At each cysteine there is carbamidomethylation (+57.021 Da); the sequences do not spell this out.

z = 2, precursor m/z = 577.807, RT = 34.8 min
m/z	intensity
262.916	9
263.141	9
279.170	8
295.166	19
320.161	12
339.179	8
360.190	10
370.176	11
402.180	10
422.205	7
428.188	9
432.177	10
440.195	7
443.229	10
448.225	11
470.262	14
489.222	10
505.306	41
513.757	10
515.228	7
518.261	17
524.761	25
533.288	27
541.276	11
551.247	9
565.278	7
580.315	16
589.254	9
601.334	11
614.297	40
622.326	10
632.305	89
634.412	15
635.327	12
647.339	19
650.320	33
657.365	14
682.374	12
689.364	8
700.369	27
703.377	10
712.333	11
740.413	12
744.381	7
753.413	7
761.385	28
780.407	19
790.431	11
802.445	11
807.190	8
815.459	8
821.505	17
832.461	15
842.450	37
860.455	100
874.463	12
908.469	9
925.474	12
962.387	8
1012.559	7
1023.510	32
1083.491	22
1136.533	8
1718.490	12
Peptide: VYGAGTTPLYL 99%
Calculated mass: 1153.6019 Da
Intensity explained: 39%
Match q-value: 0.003
Cleavage: one end was not made by the enzyme
Residues whose order the peaks leave open: V1-Y2, A4-G5, P8-L9
Explained peaks:
ion	m/z
y2	295.166
y4	505.306
b2	263.141
b3	320.161
b5	448.225
b7	650.320
b9	860.455
b10	1023.510
y9-H2O	874.463
b7-H2O	632.305
b9-H2O	842.450
a7	622.326
a9	832.461

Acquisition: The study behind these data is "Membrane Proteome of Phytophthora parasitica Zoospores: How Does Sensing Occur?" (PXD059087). Biological source: Phytophthora nicotianae. Digestion of the proteins employed trypsin. For these measurements the instrument was timsTOF Pro.